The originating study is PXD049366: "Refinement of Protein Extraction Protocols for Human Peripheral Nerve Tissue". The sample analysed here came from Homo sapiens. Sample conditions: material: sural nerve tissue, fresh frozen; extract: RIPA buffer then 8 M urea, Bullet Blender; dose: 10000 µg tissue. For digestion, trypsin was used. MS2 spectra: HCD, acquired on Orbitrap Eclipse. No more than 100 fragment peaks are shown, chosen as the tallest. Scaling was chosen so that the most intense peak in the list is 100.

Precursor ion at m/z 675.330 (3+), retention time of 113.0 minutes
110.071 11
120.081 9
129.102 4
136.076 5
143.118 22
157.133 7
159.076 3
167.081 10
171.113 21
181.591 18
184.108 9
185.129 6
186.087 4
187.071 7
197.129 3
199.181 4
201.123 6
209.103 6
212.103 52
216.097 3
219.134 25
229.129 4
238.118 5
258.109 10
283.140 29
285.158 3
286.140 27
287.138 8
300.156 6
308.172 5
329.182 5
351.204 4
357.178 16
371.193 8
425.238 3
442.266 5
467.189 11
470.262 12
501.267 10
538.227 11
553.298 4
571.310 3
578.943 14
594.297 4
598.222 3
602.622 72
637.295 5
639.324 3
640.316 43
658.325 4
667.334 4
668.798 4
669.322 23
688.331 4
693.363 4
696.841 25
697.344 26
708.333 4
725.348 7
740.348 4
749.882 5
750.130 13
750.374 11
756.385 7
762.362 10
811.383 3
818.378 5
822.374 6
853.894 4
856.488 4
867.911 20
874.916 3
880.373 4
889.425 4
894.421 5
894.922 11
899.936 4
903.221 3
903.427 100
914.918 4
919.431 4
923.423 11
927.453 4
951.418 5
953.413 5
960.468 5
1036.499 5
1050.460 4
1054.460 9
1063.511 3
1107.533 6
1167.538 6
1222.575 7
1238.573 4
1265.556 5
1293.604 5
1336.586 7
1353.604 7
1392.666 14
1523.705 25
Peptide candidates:
  VADALTNAVAHVDDMPNALS (confidence 99%)
Modified residues: none
Molecular formula: C85H138N24O31S
Calculated mass: 2022.9681 Da
Intensity explained: 49%
Backbone bonds with an ion: 11 of 19
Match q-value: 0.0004
Protein: Hemoglobin subunit alpha (HBA1, P69905)
Species: Homo sapiens
Cleavage: one end was not made by the enzyme
Peak annotations:
- y2, 219.134
- y5, 501.267
- b2, 171.113
- b3, 286.140
- b4, 357.178
- b5, 470.262
- b6, 571.310
- b8, 756.385
- b13++, 639.324
- b14, 1392.666
- b14++, 696.841
- b15, 1523.705
- b15++, 762.362
- b17++, 867.911
- b18++, 903.427
- y2-H2O, 201.123
- b6-H2O, 553.298
- b7-H2O, 667.334
- b14-NH3++, 688.331
- b18-H2O++, 894.421
- b18-NH3++, 894.922
- a2, 143.118
- a4, 329.182
- a5, 442.266
- prec-H2O+++, 669.322
- int ADA, 258.109
- int PNA, 283.140
- int NAV, 285.158
- int DAL, 300.156
- int VAH, 308.172
- int ADAL, 371.193
- int HVDD, 467.189
- H immonium, 110.071
- b14++ isotope, 697.344